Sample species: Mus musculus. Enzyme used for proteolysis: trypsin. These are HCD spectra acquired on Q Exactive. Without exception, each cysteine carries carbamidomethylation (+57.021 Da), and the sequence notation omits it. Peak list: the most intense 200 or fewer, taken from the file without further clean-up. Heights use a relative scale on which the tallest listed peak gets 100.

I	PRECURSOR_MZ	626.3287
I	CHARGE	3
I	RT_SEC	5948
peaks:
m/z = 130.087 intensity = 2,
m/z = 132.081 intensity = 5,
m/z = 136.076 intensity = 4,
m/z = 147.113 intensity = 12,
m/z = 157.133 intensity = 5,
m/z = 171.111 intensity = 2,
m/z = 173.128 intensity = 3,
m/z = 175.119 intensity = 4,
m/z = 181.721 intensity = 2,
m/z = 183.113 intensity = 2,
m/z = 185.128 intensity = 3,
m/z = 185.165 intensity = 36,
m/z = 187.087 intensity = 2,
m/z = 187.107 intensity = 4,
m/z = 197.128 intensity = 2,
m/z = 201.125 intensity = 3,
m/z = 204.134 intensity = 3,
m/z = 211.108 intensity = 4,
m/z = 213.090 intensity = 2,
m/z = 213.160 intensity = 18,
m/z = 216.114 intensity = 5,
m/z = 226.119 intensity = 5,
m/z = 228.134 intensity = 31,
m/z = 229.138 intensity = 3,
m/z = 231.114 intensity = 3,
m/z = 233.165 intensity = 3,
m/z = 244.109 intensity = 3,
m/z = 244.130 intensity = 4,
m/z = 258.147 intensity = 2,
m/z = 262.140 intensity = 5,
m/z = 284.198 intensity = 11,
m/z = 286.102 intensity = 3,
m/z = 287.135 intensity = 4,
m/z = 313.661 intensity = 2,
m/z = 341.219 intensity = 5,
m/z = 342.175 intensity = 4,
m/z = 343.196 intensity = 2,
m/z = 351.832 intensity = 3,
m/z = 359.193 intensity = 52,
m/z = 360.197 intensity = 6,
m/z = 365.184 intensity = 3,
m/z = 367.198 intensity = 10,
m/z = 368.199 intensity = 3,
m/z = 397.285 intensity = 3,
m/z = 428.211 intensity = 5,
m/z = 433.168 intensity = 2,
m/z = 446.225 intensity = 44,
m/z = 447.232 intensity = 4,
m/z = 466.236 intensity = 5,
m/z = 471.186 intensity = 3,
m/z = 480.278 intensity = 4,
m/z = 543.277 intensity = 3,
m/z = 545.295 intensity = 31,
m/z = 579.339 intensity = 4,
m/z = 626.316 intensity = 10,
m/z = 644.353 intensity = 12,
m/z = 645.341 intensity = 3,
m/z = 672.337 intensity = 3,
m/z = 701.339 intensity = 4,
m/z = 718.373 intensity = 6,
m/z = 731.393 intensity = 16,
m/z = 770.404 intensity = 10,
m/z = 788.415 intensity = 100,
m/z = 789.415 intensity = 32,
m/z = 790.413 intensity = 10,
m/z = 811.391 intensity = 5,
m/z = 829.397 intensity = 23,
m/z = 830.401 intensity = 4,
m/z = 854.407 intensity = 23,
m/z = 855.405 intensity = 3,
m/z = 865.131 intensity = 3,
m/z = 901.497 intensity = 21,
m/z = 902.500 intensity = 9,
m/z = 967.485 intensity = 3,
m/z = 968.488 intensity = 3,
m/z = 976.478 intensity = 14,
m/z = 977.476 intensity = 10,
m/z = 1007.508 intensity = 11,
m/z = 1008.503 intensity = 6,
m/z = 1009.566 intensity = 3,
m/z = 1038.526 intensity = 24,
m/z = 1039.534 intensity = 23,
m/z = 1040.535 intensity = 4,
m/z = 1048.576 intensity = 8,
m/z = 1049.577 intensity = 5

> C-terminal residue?
Lysine (K)

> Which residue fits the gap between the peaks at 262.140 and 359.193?
The interval measures 97.053 and matches proline (P), residue mass 97.053.

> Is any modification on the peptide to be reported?
None.

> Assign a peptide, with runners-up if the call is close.
VQISDTGQFLGSVVSPDK
ID confidence: very strong, 99%

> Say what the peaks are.
y1 +K 147.11, y2 +D 262.14, y3 +P 359.19, y4 +S 446.23, y5 +V 545.30, y6 +V 644.35, y7 +S 731.39, y8 +G 788.42, y9 +L 901.50, y10 +F 1048.58, b2 +VQ 228.13, b3 +I 341.22, b5 +SD 543.28, b7 +TG 701.34, b8 +Q 829.40, b9 +F 976.48, y1-17 130.09, y2-18 244.13, y4-18 428.21, y8-18 770.40, b2-17 211.11, b8-18 811.39, int(LG) 171.11, int(IS-28) 173.13, int(IS-18) 183.11, int(SV) 187.11, int(IS) 201.13, int(LGS) 258.15, int(TGQ) 287.14, int(GSVV) 343.20, b2 13C 229.14, y3 13C 360.20, y4 13C 447.23, y8 13C 789.42, y8 13C2 790.41, b8 13C 830.40, y9 13C 902.50, b9 13C 977.48, y10 13C 1049.58